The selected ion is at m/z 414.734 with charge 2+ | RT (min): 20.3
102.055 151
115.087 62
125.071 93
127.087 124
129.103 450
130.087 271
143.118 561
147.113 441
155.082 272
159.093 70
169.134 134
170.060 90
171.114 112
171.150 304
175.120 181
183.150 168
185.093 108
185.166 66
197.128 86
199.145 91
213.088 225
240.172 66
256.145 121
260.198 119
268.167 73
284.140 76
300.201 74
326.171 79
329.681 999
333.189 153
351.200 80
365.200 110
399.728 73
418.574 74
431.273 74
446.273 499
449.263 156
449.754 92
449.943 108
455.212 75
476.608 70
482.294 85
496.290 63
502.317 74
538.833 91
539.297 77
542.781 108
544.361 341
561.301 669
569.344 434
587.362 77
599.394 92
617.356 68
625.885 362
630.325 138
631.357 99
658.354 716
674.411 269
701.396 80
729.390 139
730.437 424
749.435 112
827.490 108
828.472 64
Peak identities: y1 = 175.12, y3 = 333.19, y4 = 446.27, y5 = 561.30, y6 = 658.35, y6 2+ = 329.68, b2 = 171.11, b3 = 268.17, a2 = 143.12, a3 = 240.17, LPD internal = 326.17
First choice: GLPDLASR
Conf.: probable, 95%
Molecular formula: C35H61N11O12; Monoisotopic mass: 827.4501 Da; Matched intensity: 34%; Bond coverage: 5 of 7; Protein match: Cell division protein FtsA (ftsA, A0A1M6CEA1); Residues whose order the peaks leave open: G1-L2, A6-S7

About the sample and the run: The sample comes from Desulfofundulus sp. TPOSR. Experimental condition: strain: TPOSR (DSM 110707); genome: GCF_011393055.1; material: cells; treatment: lactate (20 mM) as electron donor; time: mid-exponential phase. The peptides come from proteins digested with trypsin. Note that the data were acquired on Orbitrap Exploris 480 with HCD fragmentation.